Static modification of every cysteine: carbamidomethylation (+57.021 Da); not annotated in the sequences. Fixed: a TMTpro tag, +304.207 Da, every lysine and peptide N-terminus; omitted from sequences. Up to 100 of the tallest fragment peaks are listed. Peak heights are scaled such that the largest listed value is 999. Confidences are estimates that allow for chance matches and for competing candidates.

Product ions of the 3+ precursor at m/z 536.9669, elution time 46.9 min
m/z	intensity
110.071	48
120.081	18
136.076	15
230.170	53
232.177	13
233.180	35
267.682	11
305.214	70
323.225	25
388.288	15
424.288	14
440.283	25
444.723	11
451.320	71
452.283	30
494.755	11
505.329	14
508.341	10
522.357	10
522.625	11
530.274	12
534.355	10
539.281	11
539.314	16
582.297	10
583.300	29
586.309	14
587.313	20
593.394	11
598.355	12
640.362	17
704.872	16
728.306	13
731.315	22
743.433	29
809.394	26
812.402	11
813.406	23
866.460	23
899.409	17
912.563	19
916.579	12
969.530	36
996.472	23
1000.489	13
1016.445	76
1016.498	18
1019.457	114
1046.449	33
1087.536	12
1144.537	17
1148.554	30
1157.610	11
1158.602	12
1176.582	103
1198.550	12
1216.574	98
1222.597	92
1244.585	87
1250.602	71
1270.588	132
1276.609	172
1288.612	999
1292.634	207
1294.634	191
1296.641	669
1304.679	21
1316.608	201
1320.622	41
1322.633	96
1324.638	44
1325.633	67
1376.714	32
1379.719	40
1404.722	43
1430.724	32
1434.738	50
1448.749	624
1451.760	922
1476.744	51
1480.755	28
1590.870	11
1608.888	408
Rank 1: no reliable match

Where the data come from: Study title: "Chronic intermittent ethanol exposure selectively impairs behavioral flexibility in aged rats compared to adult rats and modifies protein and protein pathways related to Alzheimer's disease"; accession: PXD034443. Taxon: Rattus norvegicus. The protease used was trypsin. Instrument = Q Exactive HF.